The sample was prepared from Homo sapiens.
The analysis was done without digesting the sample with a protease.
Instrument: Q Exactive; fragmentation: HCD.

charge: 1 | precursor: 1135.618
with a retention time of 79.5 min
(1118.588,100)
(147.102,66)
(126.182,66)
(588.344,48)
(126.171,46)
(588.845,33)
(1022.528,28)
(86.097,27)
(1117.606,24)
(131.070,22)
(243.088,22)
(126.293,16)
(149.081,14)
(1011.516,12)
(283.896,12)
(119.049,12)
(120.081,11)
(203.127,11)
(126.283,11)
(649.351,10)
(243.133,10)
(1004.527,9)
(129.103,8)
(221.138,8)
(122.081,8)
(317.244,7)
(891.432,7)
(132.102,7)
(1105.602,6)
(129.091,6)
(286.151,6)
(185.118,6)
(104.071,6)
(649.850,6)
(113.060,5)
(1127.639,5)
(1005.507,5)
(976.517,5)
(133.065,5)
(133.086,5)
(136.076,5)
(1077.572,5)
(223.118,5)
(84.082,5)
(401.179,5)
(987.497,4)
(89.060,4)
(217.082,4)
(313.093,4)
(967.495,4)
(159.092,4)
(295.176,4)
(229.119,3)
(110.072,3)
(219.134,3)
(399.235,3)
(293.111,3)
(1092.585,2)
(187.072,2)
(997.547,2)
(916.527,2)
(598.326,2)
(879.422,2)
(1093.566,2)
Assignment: RELGFSSNLL (0.90)
Mods: none
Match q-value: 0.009
Taxon: Homo sapiens
Identified fragments: 132.102 is y1 +L, 286.151 is b2 +RE, 399.235 is b3 +L, 891.432 is b8, 1004.527 is b9 +L, 987.497 is b9-NH3, 976.517 is a9, 1117.606 is precursor-H2O, 1118.588 is precursor-NH3, 86.097 is L/I immonium, 120.081 is F immonium